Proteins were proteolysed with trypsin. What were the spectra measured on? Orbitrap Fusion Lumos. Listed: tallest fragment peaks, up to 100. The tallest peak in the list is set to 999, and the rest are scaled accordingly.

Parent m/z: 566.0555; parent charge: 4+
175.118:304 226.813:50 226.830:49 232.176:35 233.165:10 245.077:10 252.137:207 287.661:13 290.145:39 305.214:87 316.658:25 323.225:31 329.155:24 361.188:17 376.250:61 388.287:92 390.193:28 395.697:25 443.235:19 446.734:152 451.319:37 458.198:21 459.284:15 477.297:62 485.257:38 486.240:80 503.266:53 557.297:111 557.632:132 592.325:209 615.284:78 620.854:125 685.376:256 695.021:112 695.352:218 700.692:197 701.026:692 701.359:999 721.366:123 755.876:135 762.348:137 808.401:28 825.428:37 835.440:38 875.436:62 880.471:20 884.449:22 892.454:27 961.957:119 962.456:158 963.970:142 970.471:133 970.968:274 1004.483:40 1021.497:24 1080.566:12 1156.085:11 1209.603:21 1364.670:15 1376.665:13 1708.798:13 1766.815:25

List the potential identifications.
(+304.21)-ATDESK(+304.21)ELFEGRDR
Chance of being right: 0.99

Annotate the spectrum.
175.12 [y(1)]; 252.14 [y(4)++]; 290.15 [y(2)]; 305.21 [intact tag]; 316.66 [y(5)++]; 329.16 [GRD internal]; 376.25 [b(1)]; 390.19 [y(6)++]; 446.73 [y(7)++]; 458.20 [EGRD internal]; 459.28 [b(2)-H2O]; 477.30 [b(2)]; 485.26 [y(4)-H2O]; 486.24 [y(4)-NH3]; 503.27 [y(4)]; 557.30 [y(11)+++]; 557.63 [y(11)+++ M+1]; 592.33 [b(3)]; 615.28 [y(5)-NH3]; 620.85 [b(6)++]; 685.38 [b(7)++]; 721.37 [b(4)]; 762.35 [y(6)-NH3]; 808.40 [b(5)]; 835.44 [y(11)++]; 875.44 [y(7)-NH3]; 884.45 [y(12)-NH3++]; 892.45 [y(7)]; 1004.48 [y(8)-NH3]; 1021.50 [y(8)]

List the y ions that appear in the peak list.
y1, y2, y4, y5, y6, y7, y8 and y11.

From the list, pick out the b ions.
b1, b2, b3, b4, b5, b6 and b7.

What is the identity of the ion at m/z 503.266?
That peak, m/z 503.266, is y(4): the last 4 residues (GRDR), charge 1+.